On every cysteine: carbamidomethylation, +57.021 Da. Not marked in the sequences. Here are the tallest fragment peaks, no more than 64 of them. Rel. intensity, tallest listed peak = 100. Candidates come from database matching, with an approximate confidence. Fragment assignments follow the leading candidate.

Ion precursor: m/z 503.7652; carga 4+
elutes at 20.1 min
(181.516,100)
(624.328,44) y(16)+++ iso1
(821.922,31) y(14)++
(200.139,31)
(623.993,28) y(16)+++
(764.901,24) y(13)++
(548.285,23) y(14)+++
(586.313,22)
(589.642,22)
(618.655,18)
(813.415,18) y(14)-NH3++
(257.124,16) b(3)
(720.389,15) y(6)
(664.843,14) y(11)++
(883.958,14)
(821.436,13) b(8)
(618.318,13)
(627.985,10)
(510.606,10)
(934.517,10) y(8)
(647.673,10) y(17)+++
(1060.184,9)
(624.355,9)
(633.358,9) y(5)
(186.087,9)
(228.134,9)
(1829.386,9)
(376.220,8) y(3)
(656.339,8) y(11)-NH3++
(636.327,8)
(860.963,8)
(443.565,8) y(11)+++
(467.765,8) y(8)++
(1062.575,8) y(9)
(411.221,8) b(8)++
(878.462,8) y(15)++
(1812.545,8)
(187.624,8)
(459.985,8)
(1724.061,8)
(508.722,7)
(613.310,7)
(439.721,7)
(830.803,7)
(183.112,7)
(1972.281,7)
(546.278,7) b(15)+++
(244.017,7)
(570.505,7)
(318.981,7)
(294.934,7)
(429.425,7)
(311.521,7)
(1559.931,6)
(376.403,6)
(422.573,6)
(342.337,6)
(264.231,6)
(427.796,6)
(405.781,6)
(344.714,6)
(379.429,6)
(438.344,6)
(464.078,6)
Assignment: AANLNSIHEQLTSEKTQK
Conf.: 99%
Modified residues: none
Elemental formula: C84H142N26O31
Precursor mass error: -0.9 ppm
Matched intensity: 40%
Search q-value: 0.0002
Order not fixed by the main ion series: S6-I7, L11-T12, E14-K15, T16-K18

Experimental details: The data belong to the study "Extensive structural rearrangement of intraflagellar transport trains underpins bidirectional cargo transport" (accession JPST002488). Sample: Chlamydomonas reinhardtii. Recorded for this sample: strain: CC-4422 (dhc1b-3, mt+); genotype: dhc1b-3 temperature-sensitive dynein-2 heavy chain mutant; material: cilia; treatment: 34 °C for 10 hours, in situ DSSO cross-linking; medium: Tris-acetate-phosphate (TAP); extract: DSSO cross-linked peptides, size exclusion chromatography fraction; fraction: SEC C4. Proteins were digested with trypsin. These spectra were measured on Orbitrap Eclipse.